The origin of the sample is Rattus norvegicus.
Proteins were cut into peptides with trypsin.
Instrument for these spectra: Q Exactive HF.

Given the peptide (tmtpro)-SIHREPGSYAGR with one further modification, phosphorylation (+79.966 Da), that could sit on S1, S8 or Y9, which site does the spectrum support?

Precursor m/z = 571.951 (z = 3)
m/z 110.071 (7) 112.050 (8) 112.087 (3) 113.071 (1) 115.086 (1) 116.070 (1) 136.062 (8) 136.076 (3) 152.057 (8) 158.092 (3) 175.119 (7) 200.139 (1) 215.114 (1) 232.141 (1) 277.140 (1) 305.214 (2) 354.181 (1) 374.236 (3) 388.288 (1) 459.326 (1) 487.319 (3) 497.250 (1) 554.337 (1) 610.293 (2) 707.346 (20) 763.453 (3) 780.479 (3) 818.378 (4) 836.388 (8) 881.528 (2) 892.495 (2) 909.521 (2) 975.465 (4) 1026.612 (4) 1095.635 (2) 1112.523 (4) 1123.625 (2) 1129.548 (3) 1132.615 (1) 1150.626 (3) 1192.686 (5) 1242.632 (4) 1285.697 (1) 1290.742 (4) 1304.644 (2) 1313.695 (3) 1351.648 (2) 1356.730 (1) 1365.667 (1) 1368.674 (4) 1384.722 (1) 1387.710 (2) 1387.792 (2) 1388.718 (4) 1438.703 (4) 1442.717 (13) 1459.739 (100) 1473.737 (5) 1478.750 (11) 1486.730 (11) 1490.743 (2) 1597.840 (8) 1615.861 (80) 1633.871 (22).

With the modification on S1 there is a fit to y7 at 707.346, y8 at 836.388 and y11 at 1242.632; with it on S8 there is not. The modification must be on S1, not on Y9, to fit y7 at 707.346, y8 at 836.388 and y11 at 1242.632. The modified residue is S1: (tmtpro)-S(ph)IHREPGSYAGR.

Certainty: confident, 99%
Matched peaks: 110.071: immonium H, 112.087: immonium R-NH3, 136.076: immonium Y, 158.092: y1-NH3, 175.119: y1, 215.114: y2-NH3, 232.141: y2, 277.140: y5++, 305.214: cleaved tag, 354.181: y7++, 487.319: b2-H3PO4, 610.293: y6, 707.346: y7, 780.479: b4-H3PO4, 818.378: y8-H2O, 836.388: y8, 909.521: b5-H3PO4, 975.465: y9-NH3, 1112.523: y10-NH3, 1129.548: y10, 1150.626: b8-H3PO4, 1242.632: y11, 1313.695: b9-H3PO4, 1384.722: b10-H3PO4